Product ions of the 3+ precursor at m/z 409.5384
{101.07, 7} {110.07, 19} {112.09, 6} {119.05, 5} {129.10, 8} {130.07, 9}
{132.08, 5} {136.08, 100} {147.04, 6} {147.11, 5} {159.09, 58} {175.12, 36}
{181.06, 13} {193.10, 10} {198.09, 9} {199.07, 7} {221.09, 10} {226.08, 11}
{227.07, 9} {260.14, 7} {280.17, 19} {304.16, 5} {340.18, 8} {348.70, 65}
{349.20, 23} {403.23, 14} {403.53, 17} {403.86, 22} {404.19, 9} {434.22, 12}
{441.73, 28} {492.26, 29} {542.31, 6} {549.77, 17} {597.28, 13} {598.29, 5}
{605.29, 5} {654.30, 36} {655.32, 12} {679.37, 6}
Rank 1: QDTWHRVER
Confidence in the match: 99%
Alternative assignments: none found
PTMs: none
Monoisotopic mass: 1225.5952 Da
Error: -1.5 ppm
Precursor neutral mass: 1225.593 Da
Ion assignments:
348.70  y5 2+
159.09  imm. W
175.12  y1
492.26  y7 2+
441.73  y6 2+
403.86  p-NH3 3+
280.17  y4 2+
110.07  imm. H
403.53  p-H2O 3+
549.77  y8 2+
403.23  y3
226.08  b2-H2O
227.07  b2-NH3
340.18  y5-NH3 2+
101.07  a1
542.31  y4-NH3
679.37  y5-NH3
112.09  imm. R-NH3
304.16  y2

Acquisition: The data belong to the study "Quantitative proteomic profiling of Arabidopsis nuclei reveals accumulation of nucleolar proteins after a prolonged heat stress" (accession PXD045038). Sample species: Arabidopsis thaliana. Sample details: strain: Col-0; material: seedling nuclei; time: 15-day-old seedlings; medium: MS medium with 1% sucrose; extract: nuclear protein extract. Peptides were generated by digestion with trypsin. Instrument: Q Exactive Plus.